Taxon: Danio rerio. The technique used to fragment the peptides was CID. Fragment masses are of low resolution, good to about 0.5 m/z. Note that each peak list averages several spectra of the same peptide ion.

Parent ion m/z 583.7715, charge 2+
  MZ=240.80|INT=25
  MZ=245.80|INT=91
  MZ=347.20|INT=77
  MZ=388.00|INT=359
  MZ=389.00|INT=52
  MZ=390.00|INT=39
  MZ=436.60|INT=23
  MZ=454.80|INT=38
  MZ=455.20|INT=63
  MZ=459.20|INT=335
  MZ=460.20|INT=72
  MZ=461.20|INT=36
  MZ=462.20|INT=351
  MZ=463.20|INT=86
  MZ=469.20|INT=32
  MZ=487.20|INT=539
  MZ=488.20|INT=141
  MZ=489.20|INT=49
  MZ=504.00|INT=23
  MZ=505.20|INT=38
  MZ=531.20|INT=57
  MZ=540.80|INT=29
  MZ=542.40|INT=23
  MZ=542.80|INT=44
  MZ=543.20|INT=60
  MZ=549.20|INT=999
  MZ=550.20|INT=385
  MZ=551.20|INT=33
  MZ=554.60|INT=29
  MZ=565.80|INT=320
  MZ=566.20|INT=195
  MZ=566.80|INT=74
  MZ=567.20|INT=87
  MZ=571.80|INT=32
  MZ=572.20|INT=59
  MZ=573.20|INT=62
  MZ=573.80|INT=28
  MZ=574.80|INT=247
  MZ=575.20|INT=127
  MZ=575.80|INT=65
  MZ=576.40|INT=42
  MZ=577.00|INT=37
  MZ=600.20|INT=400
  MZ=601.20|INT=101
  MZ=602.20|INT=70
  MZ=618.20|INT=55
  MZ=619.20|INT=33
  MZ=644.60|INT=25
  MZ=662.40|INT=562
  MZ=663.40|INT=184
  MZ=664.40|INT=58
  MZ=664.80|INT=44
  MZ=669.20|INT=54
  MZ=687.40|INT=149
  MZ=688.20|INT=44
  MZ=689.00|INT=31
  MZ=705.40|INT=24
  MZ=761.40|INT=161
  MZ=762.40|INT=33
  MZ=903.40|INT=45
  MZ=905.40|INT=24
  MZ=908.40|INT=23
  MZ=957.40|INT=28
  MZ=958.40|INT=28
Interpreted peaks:
ion	m/z
y3	347.20
y4	462.20
y5	549.20
y6	662.40
y7	761.40
y8	908.40
b4	505.20
b5	618.20
b6	705.40
y5-H2O	531.20
b3-H2O	388.00
b4-H2O	487.20
b5-H2O	600.20
b6-H2O	687.40
b8-H2O	903.40
precursor-H2O++	574.80
b3-H2O 13C	389.00
y4 13C	463.20
b4-H2O 13C	488.20
y5 13C	550.20
b5-H2O 13C	601.20
y6 13C	663.40
y7 13C	762.40
Interpretation: EEM(ox)VLSDTAR (confidence 0.99)
Backbone bonds with an ion: 6 of 9
Order taken from the database: T8-R10